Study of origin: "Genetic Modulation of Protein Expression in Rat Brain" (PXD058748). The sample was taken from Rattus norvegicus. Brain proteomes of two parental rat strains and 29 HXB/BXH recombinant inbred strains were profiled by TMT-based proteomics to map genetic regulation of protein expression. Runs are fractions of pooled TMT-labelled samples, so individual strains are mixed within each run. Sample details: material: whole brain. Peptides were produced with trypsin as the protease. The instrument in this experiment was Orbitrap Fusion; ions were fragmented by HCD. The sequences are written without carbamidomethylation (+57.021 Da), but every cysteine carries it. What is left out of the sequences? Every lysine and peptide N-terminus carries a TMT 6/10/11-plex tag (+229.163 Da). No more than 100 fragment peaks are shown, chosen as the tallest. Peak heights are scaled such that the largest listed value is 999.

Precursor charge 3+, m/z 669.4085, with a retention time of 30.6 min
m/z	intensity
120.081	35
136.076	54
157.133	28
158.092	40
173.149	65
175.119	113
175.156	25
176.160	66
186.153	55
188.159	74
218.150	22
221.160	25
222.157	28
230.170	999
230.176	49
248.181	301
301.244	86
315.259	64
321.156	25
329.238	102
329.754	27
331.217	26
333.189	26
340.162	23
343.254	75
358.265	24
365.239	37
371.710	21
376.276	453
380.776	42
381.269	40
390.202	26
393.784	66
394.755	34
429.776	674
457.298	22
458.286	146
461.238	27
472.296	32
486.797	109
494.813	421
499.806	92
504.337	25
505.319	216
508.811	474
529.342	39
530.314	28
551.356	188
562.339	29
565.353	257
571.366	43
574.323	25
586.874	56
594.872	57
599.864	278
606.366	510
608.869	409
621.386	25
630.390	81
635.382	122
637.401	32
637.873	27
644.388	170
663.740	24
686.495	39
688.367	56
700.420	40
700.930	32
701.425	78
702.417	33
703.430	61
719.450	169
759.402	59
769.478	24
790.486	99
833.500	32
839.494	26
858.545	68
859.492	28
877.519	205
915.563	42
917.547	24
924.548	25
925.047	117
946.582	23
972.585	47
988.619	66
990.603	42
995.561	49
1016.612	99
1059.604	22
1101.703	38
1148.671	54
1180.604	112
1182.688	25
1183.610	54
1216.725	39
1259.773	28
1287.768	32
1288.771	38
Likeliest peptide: VKGDGTISAITEK
Estimated confidence: 99%
Modifications: only the fixed ones
Chemical formula: C80[13C]12H159N18[15N]3O27
Theoretical neutral mass: 2005.2028 Da
Precursor mass error: +0.4 ppm
Bonds covered: 11 of 12
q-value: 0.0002
From protein: Sodium- and chloride-dependent GABA transporter 3 (Slc6a11, P31647)
Location: 611-623
Organism: Rattus norvegicus
Order not shown by the fragments: G3-D4
Peaks accounted for: 230.170 is tag ion; 301.244 is a1; 329.238 is b1; 358.265 is y1-H2O; 376.276 is y1; 429.776 is b4^2+; 458.286 is b5^2+; 486.797 is y7-H2O^2+; 499.806 is b6-H2O^2+; 505.319 is y2; 508.811 is b6^2+; 530.314 is int KGD; 565.353 is b7^2+; 599.864 is b8-H2O^2+; 606.366 is y3; 608.869 is b8^2+; 635.382 is b9-H2O^2+; 644.388 is b9^2+; 663.740 is precursor-NH3^3+; 686.495 is b2; 700.930 is b10^2+; 702.417 is y4-NH3; 719.450 is y4; 790.486 is y5; 839.494 is y12^2+; 858.545 is b4; 877.519 is y6; 915.563 is b5; 972.585 is y7-H2O; 988.619 is a6; 990.603 is y7; 1016.612 is b6; 1148.671 is y9; 1216.725 is b8; 1259.773 is a9; 1287.768 is b9; 1288.771 is b9 13C